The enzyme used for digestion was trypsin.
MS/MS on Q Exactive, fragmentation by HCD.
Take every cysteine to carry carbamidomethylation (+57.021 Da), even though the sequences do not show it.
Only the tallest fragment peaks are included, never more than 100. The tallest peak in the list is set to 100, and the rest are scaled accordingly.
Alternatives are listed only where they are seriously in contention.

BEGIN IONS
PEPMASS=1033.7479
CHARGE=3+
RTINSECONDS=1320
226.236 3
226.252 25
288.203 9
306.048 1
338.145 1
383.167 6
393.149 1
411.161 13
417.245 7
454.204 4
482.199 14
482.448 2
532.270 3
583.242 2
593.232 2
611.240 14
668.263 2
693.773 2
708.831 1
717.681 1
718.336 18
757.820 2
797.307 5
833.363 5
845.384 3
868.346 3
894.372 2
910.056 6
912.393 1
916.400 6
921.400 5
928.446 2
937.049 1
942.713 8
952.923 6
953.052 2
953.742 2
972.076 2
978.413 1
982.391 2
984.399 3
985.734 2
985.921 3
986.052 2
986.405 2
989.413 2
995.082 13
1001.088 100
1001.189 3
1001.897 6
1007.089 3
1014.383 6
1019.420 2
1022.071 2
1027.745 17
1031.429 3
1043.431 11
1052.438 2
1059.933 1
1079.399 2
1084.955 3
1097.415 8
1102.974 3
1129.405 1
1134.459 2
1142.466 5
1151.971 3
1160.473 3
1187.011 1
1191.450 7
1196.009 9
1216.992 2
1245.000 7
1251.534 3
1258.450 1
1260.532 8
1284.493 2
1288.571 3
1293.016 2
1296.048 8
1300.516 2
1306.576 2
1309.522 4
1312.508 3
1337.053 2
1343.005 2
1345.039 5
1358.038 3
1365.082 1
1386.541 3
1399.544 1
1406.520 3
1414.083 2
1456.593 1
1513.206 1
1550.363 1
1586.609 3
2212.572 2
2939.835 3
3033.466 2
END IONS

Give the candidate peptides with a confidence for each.
1) SGEHAEGEANDSQSGEKKEDT[Phospho]DGEDEIR [0.99]

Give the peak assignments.
288.203 y2; 417.245 y3; 532.270 y4; 718.336 y6; 833.363 y7; 1014.383 y8; 1129.405 y9; 1258.450 y10; 1386.541 y11; 693.773 y11++; 757.820 y12++; 894.372 y15++; 1151.971 y20++; 1245.000 y22++; 1309.522 y23++; 1345.039 y24++; 942.713 y25+++; 985.734 y26+++; 411.161 b4; 482.199 b5; 611.240 b6; 668.263 b7; 797.307 b8; 868.346 b9; 982.391 b10; 1097.415 b11; 1312.508 b13; 1399.544 b14; 921.400 b18++; 985.921 b19++; 1043.431 b20++; 1191.450 b22++; 1284.493 b24++; 1406.520 b26++; 916.400 y8-H3PO4; 1031.429 y9-H3PO4; 1160.473 y10-H3PO4; 1288.571 y11-H3PO4; 708.831 y12-H3PO4++; 845.384 y15-H3PO4++; 952.923 y17-H3PO4++; 1102.974 y20-H3PO4++; 1196.009 y22-H3PO4++; 1260.532 y23-H3PO4++; 1300.516 y23-H2O++; 1296.048 y24-H3PO4++; 393.149 b4-H2O; 593.232 b6-H2O; 1079.399 b11-H2O; 912.393 b18-H2O++; 1084.955 b21-H3PO4++; 1142.466 b22-H3PO4++; 1293.016 b25-H3PO4++; 1414.083 b27-H3PO4++; 383.167 a4; 454.204 a5; 1001.088 parent-H3PO4+++; 1027.745 parent-H2O+++; 338.145 int EHA